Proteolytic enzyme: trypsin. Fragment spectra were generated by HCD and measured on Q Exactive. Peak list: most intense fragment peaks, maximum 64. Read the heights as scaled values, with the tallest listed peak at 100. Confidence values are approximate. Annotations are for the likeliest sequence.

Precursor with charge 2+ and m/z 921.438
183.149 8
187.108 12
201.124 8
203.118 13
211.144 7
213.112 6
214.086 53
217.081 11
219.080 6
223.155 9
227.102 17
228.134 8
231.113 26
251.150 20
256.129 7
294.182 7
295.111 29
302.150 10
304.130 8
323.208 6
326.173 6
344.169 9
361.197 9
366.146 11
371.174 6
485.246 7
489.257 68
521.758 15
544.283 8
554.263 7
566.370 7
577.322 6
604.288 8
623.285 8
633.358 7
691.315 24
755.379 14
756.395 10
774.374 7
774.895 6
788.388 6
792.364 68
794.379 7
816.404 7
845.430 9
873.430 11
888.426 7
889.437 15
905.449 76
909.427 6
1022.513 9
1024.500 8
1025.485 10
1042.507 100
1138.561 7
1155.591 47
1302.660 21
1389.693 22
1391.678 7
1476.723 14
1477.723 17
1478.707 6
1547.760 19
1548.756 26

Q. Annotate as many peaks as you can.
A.
| m/z | ion |
|---|---|
| 361.197 | y(2) +WR |
| 489.257 | y(3) +Q |
| 604.288 | y(4) +D |
| 691.315 | y(5) +S |
| 792.364 | y(6) +T |
| 905.449 | y(7) +L |
| 1042.507 | y(8) +H |
| 521.758 | y(8)²⁺ |
| 1155.591 | y(9) +L |
| 1302.660 | y(10) +F |
| 1389.693 | y(11) +S |
| 1476.723 | y(12) +S |
| 1547.760 | y(13) +A |
| 295.111 | b(2) +YM |
| 366.146 | b(3) +A |
| 344.169 | y(2)-NH3 |
| 888.426 | y(7)-NH3 |
| 1024.500 | y(8)-H2O |
| 1025.485 | y(8)-NH3 |
| 1138.561 | y(9)-NH3 |
| 223.155 | int. LH-CO |
| 251.150 | int. LH |
| 1477.723 | y(12) M+1 |
| 1548.756 | y(13) M+1 |

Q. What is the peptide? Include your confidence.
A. YMASSFLHLTSDQWR
Estimated probability: 85%

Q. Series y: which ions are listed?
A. y2, y3, y4, y5, y6, y7, y8, y9, y10, y11, y12 and y13.

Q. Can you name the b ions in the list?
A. b2 and b3.

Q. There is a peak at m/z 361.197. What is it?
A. m/z 361.197 is labelled y(2), which refers to the last 2 residues (WR), charge 1+.

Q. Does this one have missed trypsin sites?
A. No missed cleavages.